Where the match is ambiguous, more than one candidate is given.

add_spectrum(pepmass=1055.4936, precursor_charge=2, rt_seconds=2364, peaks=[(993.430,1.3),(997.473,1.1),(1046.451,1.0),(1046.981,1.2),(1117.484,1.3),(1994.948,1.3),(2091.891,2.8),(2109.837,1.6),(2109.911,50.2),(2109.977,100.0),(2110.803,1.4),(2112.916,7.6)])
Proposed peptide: DGSYHQVDSDQLSFELAAK
Estimated probability: 60%
Observed mass: 2108.973 Da
Assignments:
m/z 1046.981: p-NH3 2+
m/z 1994.948: y18
m/z 2109.977: p

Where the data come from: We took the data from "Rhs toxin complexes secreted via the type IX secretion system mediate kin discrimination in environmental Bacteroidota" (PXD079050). In terms of species, the sample is from Chryseobacterium nematophagum. Sample details: material: culture supernatant (secreted proteins); time: overnight culture; extract: TCA precipitation. Enzyme: trypsin. The data come from timsTOF HT.